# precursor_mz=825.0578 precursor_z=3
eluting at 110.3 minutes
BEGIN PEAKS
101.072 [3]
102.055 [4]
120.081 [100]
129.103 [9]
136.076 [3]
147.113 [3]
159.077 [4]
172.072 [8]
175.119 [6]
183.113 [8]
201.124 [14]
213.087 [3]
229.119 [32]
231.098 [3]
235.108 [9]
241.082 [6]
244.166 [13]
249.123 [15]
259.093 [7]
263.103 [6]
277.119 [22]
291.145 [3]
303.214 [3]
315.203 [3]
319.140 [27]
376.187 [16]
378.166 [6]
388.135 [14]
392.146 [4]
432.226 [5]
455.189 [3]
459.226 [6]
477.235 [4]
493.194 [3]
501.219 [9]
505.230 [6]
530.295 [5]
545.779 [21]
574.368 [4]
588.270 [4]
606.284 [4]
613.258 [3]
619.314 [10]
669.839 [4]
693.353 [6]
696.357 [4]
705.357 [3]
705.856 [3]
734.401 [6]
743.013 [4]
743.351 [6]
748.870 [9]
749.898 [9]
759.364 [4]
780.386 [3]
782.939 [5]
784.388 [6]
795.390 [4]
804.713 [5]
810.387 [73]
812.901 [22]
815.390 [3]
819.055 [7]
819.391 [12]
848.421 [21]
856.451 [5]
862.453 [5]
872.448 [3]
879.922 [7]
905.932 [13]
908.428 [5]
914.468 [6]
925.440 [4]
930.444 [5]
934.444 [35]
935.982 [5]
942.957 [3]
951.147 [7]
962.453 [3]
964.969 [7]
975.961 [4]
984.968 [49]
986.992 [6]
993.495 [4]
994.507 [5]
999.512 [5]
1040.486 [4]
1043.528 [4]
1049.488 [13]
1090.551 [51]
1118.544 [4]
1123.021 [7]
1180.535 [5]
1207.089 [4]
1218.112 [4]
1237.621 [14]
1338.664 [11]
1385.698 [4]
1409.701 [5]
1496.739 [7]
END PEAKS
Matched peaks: 147.113 is y1 | 303.214 is y2 | 574.368 is y5 | 734.401 is y6 | 862.453 is y7 | 993.495 is y8 | 1090.551 is y9 | 545.779 is y9^2 | 1237.621 is y10 | 619.314 is y10^2 | 1338.664 is y11 | 669.839 is y11^2 | 1409.701 is y12 | 705.357 is y12^2 | 1496.739 is y13 | 748.870 is y13^2 | 784.388 is y14^2 | 812.901 is y15^2 | 848.421 is y16^2 | 905.932 is y17^2 | 934.444 is y18^2 | 984.968 is y19^2 | 1049.488 is y20^2 | 1123.021 is y21^2 | 1180.535 is y22^2 | 229.119 is b2 | 376.187 is b3 | 505.230 is b4 | 606.284 is b5 | 129.103 is y1-H2O | 696.357 is y12-H2O^2 | 925.440 is y18-H2O^2 | 975.961 is y19-H2O^2 | 1040.486 is y20-H2O^2 | 588.270 is b5-H2O | 201.124 is a2 | 477.235 is a4 | 819.055 is p-H2O^3 | 159.077 is internal TG | 213.087 is internal ET-H2O | 231.098 is internal ET | 235.108 is internal DF-CO | 249.123 is internal TF | 263.103 is internal DF | 277.119 is internal FE | 378.166 is internal FET | 392.146 is internal DFE | 493.194 is internal DFET | 101.072 is imm(Q) | 102.055 is imm(E) | 120.081 is imm(F) | 705.856 is y12^2 iso1 | 819.391 is p-H2O^3 iso1 | 994.507 is y8 iso1
Sequences that fit:
1) LDFETGDAGASATFPMQC[Carbamidomethyl]SALRK: firm
PTMs: carbamidomethylation on C18
Precursor error: +4.1 ppm
Cleavages seen: 20 of 22
Neutral mass: 2472.152 Da
Residues whose order the peaks leave open: S19-L21

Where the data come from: This sample is of Homo sapiens origin. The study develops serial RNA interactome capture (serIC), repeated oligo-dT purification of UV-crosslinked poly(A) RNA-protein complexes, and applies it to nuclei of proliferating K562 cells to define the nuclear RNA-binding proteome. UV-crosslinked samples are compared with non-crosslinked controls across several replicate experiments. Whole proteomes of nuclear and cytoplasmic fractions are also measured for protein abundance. Conditions of this sample: strain: K562; material: cytoplasmic fraction; extract: total protein; method: nanoLC-MS/MS Q Exactive Plus, data-dependent. Ion dissociation was performed by HCD.